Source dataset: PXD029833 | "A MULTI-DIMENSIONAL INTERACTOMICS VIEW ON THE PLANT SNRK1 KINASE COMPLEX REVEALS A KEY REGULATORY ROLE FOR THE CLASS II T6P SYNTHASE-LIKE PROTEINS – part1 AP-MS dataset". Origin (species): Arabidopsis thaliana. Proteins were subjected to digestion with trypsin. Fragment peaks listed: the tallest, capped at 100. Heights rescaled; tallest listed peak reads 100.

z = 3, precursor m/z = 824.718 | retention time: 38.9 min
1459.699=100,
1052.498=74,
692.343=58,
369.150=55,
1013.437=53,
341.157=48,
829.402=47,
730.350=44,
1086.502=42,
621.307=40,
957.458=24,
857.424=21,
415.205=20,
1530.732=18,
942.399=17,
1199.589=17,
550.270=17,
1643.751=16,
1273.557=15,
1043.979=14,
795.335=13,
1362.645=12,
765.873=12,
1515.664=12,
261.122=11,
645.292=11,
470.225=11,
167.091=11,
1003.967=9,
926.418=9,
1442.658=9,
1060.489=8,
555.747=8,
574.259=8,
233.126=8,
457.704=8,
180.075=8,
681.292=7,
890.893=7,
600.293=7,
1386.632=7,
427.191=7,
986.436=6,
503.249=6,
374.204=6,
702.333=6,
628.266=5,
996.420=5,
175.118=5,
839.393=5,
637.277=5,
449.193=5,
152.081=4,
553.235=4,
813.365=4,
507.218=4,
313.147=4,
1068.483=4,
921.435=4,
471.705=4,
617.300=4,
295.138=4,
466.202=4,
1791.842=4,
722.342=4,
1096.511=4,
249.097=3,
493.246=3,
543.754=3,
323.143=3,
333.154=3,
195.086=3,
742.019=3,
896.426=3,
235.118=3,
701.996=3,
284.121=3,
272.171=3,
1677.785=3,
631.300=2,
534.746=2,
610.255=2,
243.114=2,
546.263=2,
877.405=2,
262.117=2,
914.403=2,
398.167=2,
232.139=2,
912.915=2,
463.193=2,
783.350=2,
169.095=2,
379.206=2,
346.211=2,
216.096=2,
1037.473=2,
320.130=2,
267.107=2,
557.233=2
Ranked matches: {"SSGHPSQNFAPYIEQHAAGNFGR": "99%"}
PTMs: none | Calculated monoisotopic mass: 2471.1367 Da
Fragment assignments: int GH-CO (167.091); int AP (169.095); y1 (175.118); int GH (195.086); int SQ (216.096); y2 (232.139); int PY-CO (233.126); int HP (235.118); int PY (261.122); int NF (262.117); int PSQ-H2O (295.138); int PSQ (313.147); int NFA (333.154); a4 (341.157); b4 (369.150); int PYI (374.204); y3 (379.206); b8²⁺ (398.167); y8²⁺ (415.205); int PSQN (427.191); b9-NH3²⁺ (463.193); b5 (466.202); b9²⁺ (471.705); y4 (493.246); int PYIE (503.249); b10²⁺ (507.218); y10-H2O²⁺ (534.746); y10²⁺ (543.754); y5 (550.270); b6 (553.235); b11²⁺ (555.747); int PSQNF (574.259); y11²⁺ (600.293); y6 (621.307); b12-H2O²⁺ (628.266); int PYIEQ (631.300); b12²⁺ (637.277); int PSQNFA (645.292); b7 (681.292); y7 (692.343); y13²⁺ (730.350); y14²⁺ (765.873); b8 (795.335); b15-H2O²⁺ (813.365); y8 (829.402); b16²⁺ (890.893); y16²⁺ (896.426); a9 (914.403); b17²⁺ (926.418); b9 (942.399); y9 (957.458); b10-NH3 (996.420); y18²⁺ (1003.967); b10 (1013.437); y19-NH3²⁺ (1043.979); y19²⁺ (1052.498); y10-H2O (1068.483); y10 (1086.502); y11 (1199.589); b12 (1273.557); y12 (1362.645); b13 (1386.632); y13-NH3 (1442.658); y13 (1459.699); b14 (1515.664); y14 (1530.732); b15 (1643.751); y15 (1677.785); y16 (1791.842)